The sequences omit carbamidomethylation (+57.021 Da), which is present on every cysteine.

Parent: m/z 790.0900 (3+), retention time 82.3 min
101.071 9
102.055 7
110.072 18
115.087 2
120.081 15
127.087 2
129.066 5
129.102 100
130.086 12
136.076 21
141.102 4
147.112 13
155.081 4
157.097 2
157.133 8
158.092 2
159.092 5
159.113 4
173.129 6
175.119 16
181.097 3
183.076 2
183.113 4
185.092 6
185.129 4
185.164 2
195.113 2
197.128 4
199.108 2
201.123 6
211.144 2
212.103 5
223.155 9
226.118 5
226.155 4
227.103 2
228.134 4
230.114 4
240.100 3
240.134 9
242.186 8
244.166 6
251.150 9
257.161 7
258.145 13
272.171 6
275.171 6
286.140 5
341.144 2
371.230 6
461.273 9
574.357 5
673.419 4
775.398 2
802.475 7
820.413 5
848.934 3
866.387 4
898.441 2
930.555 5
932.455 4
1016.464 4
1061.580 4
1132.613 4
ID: LKETQSKYEEAMKEVLSVQK - 90%
Calculated monoisotopic mass: 2367.2356 Da; Mass error: +5.3 ppm; Bond coverage: 9 of 19; Organism: Homo sapiens
Peak identities: {"147.112": "y1+ +K", "275.171": "y2+ +Q", "461.273": "y4+ +SV", "574.357": "y5+ +L", "673.419": "y6+ +V", "802.475": "y7+ +E", "930.555": "y8+ +K", "242.186": "b2+ +LK", "371.230": "b3+ +E", "129.102": "y1-H2O+", "130.086": "y1-NH3+", "257.161": "y2-H2O+", "258.145": "y2-NH3+", "101.071": "imm. Q", "102.055": "imm. E", "136.076": "imm. Y"}

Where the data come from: The sample originates from Homo sapiens. Recorded for this sample: strain: primary human umbilical vein endothelial cells (HUVEC); material: cells; extract: nuclear protein fraction; treatment: untreated control; method: Q Exactive, data-dependent label-free. The proteins were cleaved with trypsin. These are HCD spectra.